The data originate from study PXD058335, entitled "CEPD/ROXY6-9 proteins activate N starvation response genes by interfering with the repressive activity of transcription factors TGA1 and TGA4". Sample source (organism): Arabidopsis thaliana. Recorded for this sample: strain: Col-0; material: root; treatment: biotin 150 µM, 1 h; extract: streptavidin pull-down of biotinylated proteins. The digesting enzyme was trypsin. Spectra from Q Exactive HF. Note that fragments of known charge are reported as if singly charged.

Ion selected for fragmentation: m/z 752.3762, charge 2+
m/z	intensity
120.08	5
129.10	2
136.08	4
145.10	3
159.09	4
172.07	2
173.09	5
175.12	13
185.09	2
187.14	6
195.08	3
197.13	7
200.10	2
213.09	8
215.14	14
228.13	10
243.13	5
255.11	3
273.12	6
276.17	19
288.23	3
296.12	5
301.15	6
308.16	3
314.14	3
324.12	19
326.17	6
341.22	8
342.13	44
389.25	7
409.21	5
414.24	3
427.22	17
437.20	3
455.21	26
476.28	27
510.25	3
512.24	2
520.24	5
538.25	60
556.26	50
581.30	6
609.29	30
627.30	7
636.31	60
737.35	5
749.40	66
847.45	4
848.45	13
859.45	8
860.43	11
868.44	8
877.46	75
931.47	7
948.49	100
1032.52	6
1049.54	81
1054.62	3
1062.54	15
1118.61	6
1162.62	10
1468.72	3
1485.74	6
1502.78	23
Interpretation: (pyro)-QTELTAQLC(cam)SITR
Estimated confidence: very strong, 99%
Elemental formula: C62H106N18O23S | Intensity explained: 84% | Neutral mass: 1502.738 Da | Stretches of unproven order: Q1-T2
Explained peaks: 145.10 -> internal-TA-CO | 173.09 -> internal-TA | 175.12 -> y1 | 185.09 -> a2 | 187.14 -> internal-LT-CO | 195.08 -> b2-H2O | 197.13 -> internal-LT-H2O | 200.10 -> internal-AQ | 213.09 -> b2 | 215.14 -> internal-LT | 243.13 -> internal-EL | 276.17 -> y2 | 301.15 -> internal-TAQ | 314.14 -> a3 | 324.12 -> b3-H2O | 342.13 -> b3 | 389.25 -> y3 | 414.24 -> internal-LTAQ | 427.22 -> a4 | 437.20 -> b4-H2O | 455.21 -> b4 | 476.28 -> y4 | 538.25 -> b5-H2O | 556.26 -> b5 | 609.29 -> b6-H2O | 627.30 -> b6 | 636.31 -> y5 | 737.35 -> b7-H2O | 749.40 -> y6 | 859.45 -> y7-H2O | 860.43 -> y7-NH3 | 868.44 -> b8 | 877.46 -> y7 | 931.47 -> y8-NH3 | 948.49 -> y8 | 1032.52 -> y9-NH3 | 1049.54 -> y9 | 1162.62 -> y10